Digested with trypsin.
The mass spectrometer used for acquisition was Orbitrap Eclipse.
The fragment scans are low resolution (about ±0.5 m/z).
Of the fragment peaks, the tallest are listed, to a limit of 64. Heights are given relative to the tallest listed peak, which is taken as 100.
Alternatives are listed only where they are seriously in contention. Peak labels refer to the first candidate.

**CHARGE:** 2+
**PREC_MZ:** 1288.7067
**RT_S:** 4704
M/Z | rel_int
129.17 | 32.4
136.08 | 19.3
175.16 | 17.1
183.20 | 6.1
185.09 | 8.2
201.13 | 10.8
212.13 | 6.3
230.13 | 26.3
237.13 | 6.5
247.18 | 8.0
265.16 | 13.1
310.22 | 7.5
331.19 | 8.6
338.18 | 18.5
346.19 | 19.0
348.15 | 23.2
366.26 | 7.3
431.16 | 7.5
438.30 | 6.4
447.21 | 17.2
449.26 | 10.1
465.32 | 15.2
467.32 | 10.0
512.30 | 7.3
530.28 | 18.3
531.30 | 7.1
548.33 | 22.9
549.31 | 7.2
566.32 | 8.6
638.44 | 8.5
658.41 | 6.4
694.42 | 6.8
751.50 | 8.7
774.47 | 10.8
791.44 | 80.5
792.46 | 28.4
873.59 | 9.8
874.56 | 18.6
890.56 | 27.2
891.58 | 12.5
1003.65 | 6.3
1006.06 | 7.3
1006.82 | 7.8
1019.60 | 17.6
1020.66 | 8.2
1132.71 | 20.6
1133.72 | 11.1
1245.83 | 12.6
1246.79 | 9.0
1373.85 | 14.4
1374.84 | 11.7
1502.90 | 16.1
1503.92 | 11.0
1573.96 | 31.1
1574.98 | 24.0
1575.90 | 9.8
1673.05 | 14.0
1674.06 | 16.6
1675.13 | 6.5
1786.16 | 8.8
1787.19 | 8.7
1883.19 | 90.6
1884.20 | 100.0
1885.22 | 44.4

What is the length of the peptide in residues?
Length: 22 residues.

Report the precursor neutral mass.
In daltons, 2575.399, from (m/z − 1.00728) × 2.

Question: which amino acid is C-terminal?
Arginine, symbol R.

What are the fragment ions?
175.16 is y1 | 338.18 is y2 | 467.32 is y3 | 791.44 is y6 | 890.56 is y7 | 1019.60 is y8 | 1132.71 is y9 | 1245.83 is y10 | 1373.85 is y11 | 1502.90 is y12 | 1573.96 is y13 | 1673.05 is y14 | 1883.19 is y16 | 201.13 is b2 | 465.32 is b4 | 1003.65 is b9 | 449.26 is y3-H2O | 873.59 is y7-NH3 | 183.20 is b2-H2O | 346.19 is b3-H2O | 447.21 is b4-H2O | 548.33 is b5-H2O or y4-H2O | 566.32 is b5 or y4 | 774.47 is b7-NH3 or y6-NH3 | 1786.16 is b16 or y15 | 136.08 is Y immonium | 792.46 is y6 M+1 | 891.58 is y7 M+1 | 1020.66 is y8 M+1 | 1133.72 is y9 M+1 | 1246.79 is y10 M+1 | 1374.84 is y11 M+1 | 1503.92 is y12 M+1 | 1574.98 is y13 M+1 | 1674.06 is y14 M+1 | 1884.20 is y16 M+1

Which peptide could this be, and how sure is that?
VTYTTKPIVAEQIIEVPQVEYR
Assignment confidence: 99%

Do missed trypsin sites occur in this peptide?
Missed cleavages: none.

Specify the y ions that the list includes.
y1, y2, y3, y6, y7, y8, y9, y10, y11, y12, y13, y14 and y16.

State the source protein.
Alveolin domain containing intermediate filament IMC14 (ALV9, A0A125YGR4), residues 40 to 61.